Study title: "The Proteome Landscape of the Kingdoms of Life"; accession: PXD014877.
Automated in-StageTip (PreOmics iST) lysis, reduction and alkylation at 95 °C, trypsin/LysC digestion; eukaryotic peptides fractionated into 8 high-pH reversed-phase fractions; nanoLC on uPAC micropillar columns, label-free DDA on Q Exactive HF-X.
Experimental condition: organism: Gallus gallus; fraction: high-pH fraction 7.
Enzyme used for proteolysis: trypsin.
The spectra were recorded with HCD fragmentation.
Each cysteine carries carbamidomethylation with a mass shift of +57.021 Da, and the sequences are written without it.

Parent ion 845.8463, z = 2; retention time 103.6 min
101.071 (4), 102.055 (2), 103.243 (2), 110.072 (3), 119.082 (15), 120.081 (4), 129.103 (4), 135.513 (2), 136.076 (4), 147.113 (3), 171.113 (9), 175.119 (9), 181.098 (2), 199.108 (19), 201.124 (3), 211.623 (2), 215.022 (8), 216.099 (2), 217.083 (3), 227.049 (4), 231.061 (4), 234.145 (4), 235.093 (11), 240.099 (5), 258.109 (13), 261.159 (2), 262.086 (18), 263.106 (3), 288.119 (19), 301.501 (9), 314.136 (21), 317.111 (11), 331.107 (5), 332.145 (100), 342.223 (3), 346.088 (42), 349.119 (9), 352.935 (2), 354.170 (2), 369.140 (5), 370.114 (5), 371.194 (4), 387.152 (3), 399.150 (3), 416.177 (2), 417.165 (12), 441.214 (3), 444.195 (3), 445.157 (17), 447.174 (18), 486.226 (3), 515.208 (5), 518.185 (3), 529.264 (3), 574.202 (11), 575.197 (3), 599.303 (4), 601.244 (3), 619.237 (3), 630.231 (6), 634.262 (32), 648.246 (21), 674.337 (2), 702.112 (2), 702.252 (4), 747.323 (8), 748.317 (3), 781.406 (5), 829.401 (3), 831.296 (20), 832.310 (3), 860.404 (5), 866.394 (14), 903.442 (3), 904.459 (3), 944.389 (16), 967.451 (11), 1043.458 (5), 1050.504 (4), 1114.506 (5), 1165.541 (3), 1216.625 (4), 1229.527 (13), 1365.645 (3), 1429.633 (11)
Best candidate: DDDVEQELVSNDPTD
Confidence in the match: very strong
Also possible: none found
Modifications: none; Calculated mass: 1689.6853 Da; Precursor error: -4.3 ppm; Intensity explained: 58%; Bond coverage: 11 of 14; Species: Gallus gallus; Termini: one end was not made by the enzyme; Order not fixed by the main ion series: S10-N11, T14-D15
Interpreted peaks: 101.071 Q immonium, 102.055 E immonium, 171.113 internal PT-CO, 181.098 internal PT-H2O, 199.108 internal PT, 217.083 y2-H2O+, 231.061 b2+, 235.093 y2+, 240.099 internal EQ-H2O, 258.109 internal EQ, 314.136 y3-H2O+, 317.111 internal SND, 332.145 y3+, 346.088 b3+, 369.140 internal EQE-H2O, 371.194 internal QEL, 387.152 internal EQE, 416.177 internal VSND, 417.165 a4+, 445.157 b4+, 447.174 y4+, 574.202 b5+, 630.231 y6-H2O+, 648.246 y6+, 702.252 b6+, 747.323 y7+, 831.296 b7+, 860.404 y8+, 944.389 b8+, 1043.458 b9+, 1229.527 y11-NH3+